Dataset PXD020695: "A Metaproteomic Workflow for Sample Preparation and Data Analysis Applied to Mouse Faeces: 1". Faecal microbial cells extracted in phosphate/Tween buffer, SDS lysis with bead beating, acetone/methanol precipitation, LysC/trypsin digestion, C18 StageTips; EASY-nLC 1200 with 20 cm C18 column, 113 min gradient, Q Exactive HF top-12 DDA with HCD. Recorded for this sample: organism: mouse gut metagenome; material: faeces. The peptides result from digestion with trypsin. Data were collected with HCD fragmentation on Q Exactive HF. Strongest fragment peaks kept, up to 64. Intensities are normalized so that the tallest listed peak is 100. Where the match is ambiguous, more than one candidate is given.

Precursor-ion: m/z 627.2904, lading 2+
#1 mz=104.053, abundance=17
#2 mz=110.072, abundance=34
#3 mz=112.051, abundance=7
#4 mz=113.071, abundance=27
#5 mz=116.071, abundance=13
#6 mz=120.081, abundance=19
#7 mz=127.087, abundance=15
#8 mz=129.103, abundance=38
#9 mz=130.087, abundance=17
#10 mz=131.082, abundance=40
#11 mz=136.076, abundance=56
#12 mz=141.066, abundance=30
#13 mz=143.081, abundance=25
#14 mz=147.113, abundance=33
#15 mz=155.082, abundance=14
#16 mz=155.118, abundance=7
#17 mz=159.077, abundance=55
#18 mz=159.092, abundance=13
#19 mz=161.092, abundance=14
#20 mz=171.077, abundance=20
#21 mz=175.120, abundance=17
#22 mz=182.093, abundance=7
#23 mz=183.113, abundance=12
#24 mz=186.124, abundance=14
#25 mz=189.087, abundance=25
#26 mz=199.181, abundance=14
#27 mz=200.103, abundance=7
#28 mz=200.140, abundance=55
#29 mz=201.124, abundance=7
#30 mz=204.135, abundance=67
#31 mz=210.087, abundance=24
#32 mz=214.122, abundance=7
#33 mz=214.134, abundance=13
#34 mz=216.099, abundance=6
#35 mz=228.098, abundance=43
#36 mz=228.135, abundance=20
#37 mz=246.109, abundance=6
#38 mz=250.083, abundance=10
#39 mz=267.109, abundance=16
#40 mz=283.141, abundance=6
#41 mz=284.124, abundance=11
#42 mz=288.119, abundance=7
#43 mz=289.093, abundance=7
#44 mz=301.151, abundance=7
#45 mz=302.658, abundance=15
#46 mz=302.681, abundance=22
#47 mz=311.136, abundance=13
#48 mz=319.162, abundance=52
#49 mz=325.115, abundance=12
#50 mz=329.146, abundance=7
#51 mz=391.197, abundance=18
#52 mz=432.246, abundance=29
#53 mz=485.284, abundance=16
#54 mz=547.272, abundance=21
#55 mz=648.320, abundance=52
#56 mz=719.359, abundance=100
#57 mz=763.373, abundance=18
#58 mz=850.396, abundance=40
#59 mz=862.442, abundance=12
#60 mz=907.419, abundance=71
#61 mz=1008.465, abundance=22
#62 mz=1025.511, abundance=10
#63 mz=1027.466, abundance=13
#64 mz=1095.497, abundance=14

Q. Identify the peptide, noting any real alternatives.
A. GTSTGMATDIDGK
Chance of being right: 99%

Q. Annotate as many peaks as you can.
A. 719.359 y7, 907.419 y9, 204.135 y2, 159.077 b2, 648.320 y6, 319.162 y3, 228.098 b3-H2O, 131.082 a2, 850.396 y8, 129.103 y1-H2O, 147.113 y1, 141.066 b2-H2O, 432.246 y4, 189.087 internal TS, 1008.465 y10, 547.272 y5, 171.077 internal TS-H2O, 130.087 y1-NH3, 104.053 imm(M), 161.092 internal TS-CO, 1095.497 y11, 186.124 y2-H2O, 329.146 b4-H2O, 301.151 y3-H2O, 288.119 internal ATD, 246.109 b3

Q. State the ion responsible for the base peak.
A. The ion observed at m/z 719.359 is y7. It represents the last 7 residues (ATDIDGK), charge 1+.

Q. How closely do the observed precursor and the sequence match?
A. With a calculated m/z of 627.2875, the error comes to +4.6 ppm.

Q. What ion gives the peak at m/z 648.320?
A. At m/z 648.320: y6, corresponding to the last 6 residues (TDIDGK), charge 1+.